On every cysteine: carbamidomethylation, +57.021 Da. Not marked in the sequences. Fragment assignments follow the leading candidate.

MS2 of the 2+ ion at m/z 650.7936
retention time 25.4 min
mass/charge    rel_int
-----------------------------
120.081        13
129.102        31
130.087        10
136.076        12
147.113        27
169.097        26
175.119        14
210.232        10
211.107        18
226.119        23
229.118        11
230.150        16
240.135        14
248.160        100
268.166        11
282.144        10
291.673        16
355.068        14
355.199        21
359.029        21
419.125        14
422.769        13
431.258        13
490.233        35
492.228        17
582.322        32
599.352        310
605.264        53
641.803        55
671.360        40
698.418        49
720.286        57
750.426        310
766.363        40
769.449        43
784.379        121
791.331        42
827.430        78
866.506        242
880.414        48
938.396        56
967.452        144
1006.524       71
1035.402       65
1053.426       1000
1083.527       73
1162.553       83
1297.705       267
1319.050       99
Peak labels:
imm(F) 120.081
y(1)-H2O 129.102
y(1)-NH3 130.087
y(1) 147.113
y(2)-H2O 230.150
y(2) 248.160
y(5)-H2O++ 282.144
b(7) 791.331
b(8) 938.396
y(8) 967.452
b(9) 1053.426
Suggested sequence: [+27.9949]-TGFDDRAFDTK, 85%
Modified residues: formylation on the N-terminus
Elemental formula: C56H81N15O21
Mass error: -0.4 ppm
Species: Chlamydomonas reinhardtii
Neutral mass: 1299.573 Da
Residues the ladder does not order: T1-F3, D4-A7

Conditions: Sample species: Chlamydomonas reinhardtii. The peptides result from digestion with trypsin. Acquisition was done on Q Exactive HF.